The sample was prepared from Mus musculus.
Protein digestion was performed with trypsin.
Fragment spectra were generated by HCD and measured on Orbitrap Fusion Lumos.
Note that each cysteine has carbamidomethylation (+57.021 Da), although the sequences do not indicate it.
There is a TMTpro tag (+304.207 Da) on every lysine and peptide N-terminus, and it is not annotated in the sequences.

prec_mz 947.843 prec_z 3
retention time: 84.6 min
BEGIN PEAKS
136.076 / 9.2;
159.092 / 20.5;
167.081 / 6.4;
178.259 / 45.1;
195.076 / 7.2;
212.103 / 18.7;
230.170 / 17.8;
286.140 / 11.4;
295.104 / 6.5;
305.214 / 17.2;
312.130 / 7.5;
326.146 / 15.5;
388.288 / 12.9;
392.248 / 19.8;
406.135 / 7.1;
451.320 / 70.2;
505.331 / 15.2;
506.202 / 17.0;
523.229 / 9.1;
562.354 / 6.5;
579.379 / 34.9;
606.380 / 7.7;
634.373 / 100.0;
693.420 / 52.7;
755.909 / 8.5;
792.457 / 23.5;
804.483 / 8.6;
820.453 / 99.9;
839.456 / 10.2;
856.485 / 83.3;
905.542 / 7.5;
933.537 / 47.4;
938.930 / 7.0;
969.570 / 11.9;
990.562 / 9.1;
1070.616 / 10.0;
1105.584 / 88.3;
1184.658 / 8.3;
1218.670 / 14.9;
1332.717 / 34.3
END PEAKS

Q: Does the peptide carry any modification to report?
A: The answer is no.

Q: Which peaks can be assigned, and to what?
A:
m/z 136.076: Imm-Y
m/z 159.092: Imm-W
m/z 212.103: internal NP
m/z 286.140: internal IGD
m/z 305.214: tag ion
m/z 326.146: internal NPN
m/z 392.248: b1
m/z 451.320: y1
m/z 505.331: b2
m/z 562.354: y2-NH3
m/z 579.379: y2
m/z 606.380: a3
m/z 634.373: b3
m/z 693.420: y3
m/z 792.457: a4
m/z 820.453: b4
m/z 839.456: y4-NH3
m/z 856.485: y4
m/z 905.542: a5
m/z 933.537: b5
m/z 969.570: y5
m/z 990.562: b6
m/z 1070.616: y6
m/z 1105.584: b7
m/z 1184.658: y8
m/z 1218.670: b8
m/z 1332.717: b9

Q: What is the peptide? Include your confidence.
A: SLEWIGDINPNNGGTIYNQK
Match confidence: very high